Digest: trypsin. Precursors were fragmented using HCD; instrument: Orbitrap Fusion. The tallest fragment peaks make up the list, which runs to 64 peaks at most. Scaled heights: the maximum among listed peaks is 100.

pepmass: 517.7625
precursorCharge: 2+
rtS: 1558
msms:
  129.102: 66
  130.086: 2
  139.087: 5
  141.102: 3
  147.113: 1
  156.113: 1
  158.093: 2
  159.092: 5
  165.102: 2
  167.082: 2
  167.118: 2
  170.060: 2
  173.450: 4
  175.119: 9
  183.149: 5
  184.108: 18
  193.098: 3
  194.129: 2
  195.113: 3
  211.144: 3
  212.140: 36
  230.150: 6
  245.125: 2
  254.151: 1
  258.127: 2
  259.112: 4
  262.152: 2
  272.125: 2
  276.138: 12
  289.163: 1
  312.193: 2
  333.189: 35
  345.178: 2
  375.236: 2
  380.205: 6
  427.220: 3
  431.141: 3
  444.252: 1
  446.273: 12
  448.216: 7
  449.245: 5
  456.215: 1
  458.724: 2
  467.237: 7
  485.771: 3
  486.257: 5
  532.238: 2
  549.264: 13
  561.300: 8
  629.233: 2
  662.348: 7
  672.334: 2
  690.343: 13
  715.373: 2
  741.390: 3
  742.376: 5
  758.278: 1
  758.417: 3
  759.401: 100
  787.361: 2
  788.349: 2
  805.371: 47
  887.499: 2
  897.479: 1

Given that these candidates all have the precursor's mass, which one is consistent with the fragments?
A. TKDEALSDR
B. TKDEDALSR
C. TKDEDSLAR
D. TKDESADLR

Pick B, TKDEDALSR.

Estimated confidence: 90%
Annotated peaks: y7 at 805.371, b2-H2O at 212.140, y6 at 690.343, y4 at 446.273, y1 at 175.119, y5 at 561.300, y8++ at 467.237, b2 at 230.150, DEDA internal at 431.141, b3 at 345.178, y2 at 262.152, y6-H2O at 672.334, y1-NH3 at 158.093, y7-H2O at 787.361, y3 at 375.236, y8-NH3++ at 458.724, y2-NH3 at 245.125, y7-NH3 at 788.349, b4-H2O at 456.215